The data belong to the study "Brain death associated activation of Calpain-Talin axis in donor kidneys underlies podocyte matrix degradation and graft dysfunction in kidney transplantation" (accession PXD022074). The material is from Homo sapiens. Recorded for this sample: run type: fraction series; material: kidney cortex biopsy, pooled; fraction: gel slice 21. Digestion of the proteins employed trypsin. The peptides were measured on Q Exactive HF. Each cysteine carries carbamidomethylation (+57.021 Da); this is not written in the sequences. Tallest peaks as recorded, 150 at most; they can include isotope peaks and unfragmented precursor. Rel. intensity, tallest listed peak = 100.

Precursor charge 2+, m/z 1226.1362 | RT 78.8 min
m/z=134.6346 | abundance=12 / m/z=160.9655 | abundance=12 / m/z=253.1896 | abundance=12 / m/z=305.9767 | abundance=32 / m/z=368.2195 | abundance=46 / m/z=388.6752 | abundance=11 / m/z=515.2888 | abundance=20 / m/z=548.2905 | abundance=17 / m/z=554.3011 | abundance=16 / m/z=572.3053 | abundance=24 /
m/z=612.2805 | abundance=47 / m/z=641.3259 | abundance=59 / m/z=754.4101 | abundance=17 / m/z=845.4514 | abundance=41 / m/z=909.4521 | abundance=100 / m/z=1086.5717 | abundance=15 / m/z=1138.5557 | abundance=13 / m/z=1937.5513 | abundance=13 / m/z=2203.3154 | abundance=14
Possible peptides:
- (+26.02)-LLDFGSLSNLQVTQPTVGM(+15.99)NFK | 0.40
- another sequence or form | 0.60
Observed mass: 2450.258 Da
What each peak is:
y_5	612.2805
y_8	909.4521
y_10	1138.5557
b_2	253.1896
b_3	368.2195
b_4	515.2888
b_5	572.3053
b_10	1086.5717
y_8-CH4SO	845.4514
b_5-H2O	554.3011
b_6-H2O	641.3259
b_7-H2O	754.4101